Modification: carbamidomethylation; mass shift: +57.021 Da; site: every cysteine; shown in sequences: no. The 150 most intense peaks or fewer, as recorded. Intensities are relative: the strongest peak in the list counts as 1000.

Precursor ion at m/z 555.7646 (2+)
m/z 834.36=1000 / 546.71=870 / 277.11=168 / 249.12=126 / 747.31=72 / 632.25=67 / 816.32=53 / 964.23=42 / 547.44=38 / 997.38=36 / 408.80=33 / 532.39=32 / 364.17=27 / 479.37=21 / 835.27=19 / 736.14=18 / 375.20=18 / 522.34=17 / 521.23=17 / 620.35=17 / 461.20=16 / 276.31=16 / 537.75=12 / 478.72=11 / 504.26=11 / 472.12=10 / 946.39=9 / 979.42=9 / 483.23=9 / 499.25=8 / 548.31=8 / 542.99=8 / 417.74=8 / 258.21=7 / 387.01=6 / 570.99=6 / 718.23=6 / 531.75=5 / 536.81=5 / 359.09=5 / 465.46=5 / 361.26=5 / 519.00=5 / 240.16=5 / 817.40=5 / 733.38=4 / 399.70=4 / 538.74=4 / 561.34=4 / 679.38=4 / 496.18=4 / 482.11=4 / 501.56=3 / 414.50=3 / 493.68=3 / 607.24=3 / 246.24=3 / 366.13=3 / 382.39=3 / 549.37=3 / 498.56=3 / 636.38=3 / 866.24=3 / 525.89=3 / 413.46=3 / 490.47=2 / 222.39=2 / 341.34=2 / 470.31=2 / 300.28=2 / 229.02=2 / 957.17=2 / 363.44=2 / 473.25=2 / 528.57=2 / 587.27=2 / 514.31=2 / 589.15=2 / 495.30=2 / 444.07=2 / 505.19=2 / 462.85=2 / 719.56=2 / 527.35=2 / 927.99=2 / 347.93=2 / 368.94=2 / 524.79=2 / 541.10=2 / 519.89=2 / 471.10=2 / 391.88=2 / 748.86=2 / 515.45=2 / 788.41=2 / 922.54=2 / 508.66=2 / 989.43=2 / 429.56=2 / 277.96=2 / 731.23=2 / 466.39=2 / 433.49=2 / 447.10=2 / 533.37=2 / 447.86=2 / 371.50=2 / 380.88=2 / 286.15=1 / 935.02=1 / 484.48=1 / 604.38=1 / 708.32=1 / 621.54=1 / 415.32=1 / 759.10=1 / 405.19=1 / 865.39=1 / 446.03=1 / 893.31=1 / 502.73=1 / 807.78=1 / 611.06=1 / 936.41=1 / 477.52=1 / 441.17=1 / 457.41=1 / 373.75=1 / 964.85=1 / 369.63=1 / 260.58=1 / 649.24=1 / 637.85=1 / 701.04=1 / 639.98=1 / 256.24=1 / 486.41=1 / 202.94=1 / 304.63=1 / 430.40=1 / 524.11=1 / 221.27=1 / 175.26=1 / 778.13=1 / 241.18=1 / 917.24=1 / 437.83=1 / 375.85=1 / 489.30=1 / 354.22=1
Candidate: LYSDAGEVEK (very strong)
Modifications: none
Precursor mass error: -8.5 ppm
Intensity explained: 83%
Backbone bonds with an ion: 4 of 9
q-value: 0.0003
Observed mass: 1109.515 Da
Identified fragments: a2 at 249.12; b2 at 277.11; b3 at 364.17; y8-H2O++ at 408.80; b4 at 479.37; b5-H2O at 532.39; b5-H2O iso1 at 533.37; precursor-H2O++ at 546.71; precursor-NH3++ at 547.44; y6 at 632.25; y7 at 747.31; y8-H2O at 816.32; y8-H2O iso1 at 817.40; y8 at 834.36; y8 iso1 at 835.27; y9 at 997.38

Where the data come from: Sample organism: Oryza sativa. Experimental condition: material: undifferentiated cultured cells; extract: tryptic digest; fraction: IEF fraction 1. Protease used: trypsin. Instrument = LTQ Orbitrap. Expect fragment mass errors of up to 0.5 m/z.